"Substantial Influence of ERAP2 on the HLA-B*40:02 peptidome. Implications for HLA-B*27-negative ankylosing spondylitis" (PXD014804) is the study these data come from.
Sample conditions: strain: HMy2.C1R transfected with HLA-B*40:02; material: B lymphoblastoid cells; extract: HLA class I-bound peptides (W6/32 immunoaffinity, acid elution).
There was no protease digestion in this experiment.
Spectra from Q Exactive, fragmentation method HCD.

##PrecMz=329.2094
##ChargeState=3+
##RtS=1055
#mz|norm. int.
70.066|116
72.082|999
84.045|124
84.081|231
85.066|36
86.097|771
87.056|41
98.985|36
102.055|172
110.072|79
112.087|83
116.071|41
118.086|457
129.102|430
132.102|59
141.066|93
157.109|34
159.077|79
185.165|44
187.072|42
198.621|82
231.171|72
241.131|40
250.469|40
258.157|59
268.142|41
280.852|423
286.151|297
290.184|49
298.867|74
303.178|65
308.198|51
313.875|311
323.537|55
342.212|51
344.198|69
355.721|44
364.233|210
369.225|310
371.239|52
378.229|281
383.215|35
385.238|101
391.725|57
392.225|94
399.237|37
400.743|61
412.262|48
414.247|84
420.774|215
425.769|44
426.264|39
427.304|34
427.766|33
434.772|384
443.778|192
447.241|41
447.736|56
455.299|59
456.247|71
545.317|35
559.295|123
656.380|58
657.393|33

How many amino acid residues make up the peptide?
9 residues long.

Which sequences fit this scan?
REKGGKVLV
Estimated probability: 0.99
Also possible: n/a

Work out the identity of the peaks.
72.082 is imm V; 84.045 is imm E-H2O; 84.081 is imm K-NH3; 86.097 is imm L/I; 102.055 is imm E; 112.087 is imm R-NH3; 118.086 is y1; 198.621 is b3-H2O^2; 231.171 is y2; 258.157 is a2; 268.142 is b2-H2O; 286.151 is b2; 323.537 is precursor-NH3^3; 342.212 is internal GGKV; 369.225 is b7-H2O^2; 371.239 is internal KGGK; 378.229 is b7^2; 414.247 is b3; 425.769 is b8-H2O^2; 426.264 is b8-NH3^2; 434.772 is b8^2; 656.380 is b6

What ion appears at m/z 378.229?
Peak m/z 378.229 -> b7^2: the first 7 residues (REKGGKV), charge 2+.

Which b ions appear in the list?
b2, b3, b6, b7 and b8.